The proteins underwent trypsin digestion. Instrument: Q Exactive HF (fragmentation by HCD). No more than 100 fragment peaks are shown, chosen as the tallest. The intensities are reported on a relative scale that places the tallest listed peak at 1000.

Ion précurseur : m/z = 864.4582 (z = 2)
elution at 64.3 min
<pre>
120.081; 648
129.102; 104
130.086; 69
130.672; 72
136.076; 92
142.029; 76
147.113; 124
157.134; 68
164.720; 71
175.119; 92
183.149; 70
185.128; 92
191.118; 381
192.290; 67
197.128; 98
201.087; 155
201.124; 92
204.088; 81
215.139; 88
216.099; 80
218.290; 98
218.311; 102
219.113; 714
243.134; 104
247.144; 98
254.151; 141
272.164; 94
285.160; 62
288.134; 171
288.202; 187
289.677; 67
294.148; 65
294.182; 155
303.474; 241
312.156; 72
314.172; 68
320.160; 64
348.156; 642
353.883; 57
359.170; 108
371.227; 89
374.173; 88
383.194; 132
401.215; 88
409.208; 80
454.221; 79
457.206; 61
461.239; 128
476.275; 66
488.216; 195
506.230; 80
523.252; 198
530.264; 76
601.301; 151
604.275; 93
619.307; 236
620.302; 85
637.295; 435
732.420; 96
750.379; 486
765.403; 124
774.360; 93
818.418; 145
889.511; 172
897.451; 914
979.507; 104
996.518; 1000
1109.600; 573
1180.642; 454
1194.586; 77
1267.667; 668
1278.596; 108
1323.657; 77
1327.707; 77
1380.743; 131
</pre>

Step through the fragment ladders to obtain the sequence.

Converting the precursor at m/z 864.4582 (2+) to neutral mass gives 1726.902 Da.

The y series goes from the C-terminus, and its starting value is water plus a proton (19.018):
y1 147.113: +128.095 = K
y2 294.182: +147.069 = F
y3 409.208: +115.026 = D
y4 523.252: +114.044 = N
y5 637.295: +114.043 = N
y6 750.379: +113.084 = L/I
y7 897.451: +147.072 = F
y8 996.518: +99.067 = V
y9 1109.600: +113.082 = L/I
y10 1180.642: +71.042 = A
y11 1267.667: +87.025 = S
y12 1380.743: +113.076 = L/I
What remains between the final y ion and the whole peptide (MH+)? 347.17 = a gap of unknown composition

For the b series, read from the N-terminus and start from a proton (1.007):
b2 219.113: +218.106 = perhaps A + F (order unknown)
b3 348.156: +129.043 = E
b4 461.239: +113.083 = L/I
b6 619.307: +158.068 = perhaps A + S, or G + T (order unknown)

Sequence with mass gaps: {218.106}ELSALVFLNNDFK. Mass does not tell L from I, so L stands for either.

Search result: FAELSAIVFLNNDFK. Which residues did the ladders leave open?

Gap 218.106 -> FA (218.106)
Calculated mass 1726.893 Da; observed 1726.902 Da.

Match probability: 99%
Fragment matches:
* 996.518 = y8
* 897.451 = y7
* 219.113 = b2
* 1267.667 = y11
* 120.081 = immonium F
* 348.156 = b3
* 1109.600 = y9
* 750.379 = y6
* 1180.642 = y10
* 637.295 = y5
* 191.118 = a2
* 619.307 = b6
* 523.252 = y4
* 294.182 = y2
* 201.087 = int AE
* 601.301 = b6-H2O
* 1380.743 = y12
* 461.239 = b4
* 147.113 = y1
* 243.134 = int EL
* 129.102 = y1-H2O
* 247.144 = int VF
* 201.124 = int LS
* 185.128 = int AI
* 371.227 = int SAIV
* 215.139 = int EL-CO
* 409.208 = y3
* 506.230 = y4-NH3
* 530.264 = b5-H2O
* 130.086 = y1-NH3
* 314.172 = int AEL
* 157.134 = int AI-CO
* 320.160 = a3
* 457.206 = int LNND